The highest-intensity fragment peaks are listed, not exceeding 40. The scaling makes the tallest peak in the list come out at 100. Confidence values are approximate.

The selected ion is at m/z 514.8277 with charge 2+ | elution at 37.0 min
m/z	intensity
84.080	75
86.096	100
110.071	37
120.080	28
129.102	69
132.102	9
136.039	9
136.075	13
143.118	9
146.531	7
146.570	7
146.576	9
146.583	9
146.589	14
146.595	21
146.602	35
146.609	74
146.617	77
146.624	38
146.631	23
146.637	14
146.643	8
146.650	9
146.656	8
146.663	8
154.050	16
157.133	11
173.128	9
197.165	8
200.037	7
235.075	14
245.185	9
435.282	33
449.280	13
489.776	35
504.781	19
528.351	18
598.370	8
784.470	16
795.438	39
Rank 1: KLNNKSVIL
Confidence: highly likely
Chemical formula: C46H85N13O13
Error: +1.8 ppm
Explained intensity: 24%
Backbone bonds with an ion: 3 of 8
Protein: DNA polymerase alpha subunit B (POLA2, Q14181)
Organism: Homo sapiens
Measured neutral mass: 1027.641 Da
What each peak is: 86.096 is Imm-L/I, 84.080 is Imm-K-NH3, 784.470 is b_7, 449.280 is b_8++, 132.102 is y_1, 245.185 is y_2, 598.370 is b_5

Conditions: Sample organism: Homo sapiens. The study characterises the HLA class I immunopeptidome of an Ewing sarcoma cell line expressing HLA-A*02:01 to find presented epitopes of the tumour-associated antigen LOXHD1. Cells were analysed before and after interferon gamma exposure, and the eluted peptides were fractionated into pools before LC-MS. The sample: run type: fraction series; strain: SK-N-MC expressing HLA-A*02:01; material: cells; health: Ewing sarcoma; treatment: interferon gamma; dose: 100 IU/mL; time: 24 h; extract: HLA class I peptides (bb7.2 immunoprecipitation); fraction: 7. Prep note: protease digestion skipped. Instrument: Orbitrap Fusion, HCD.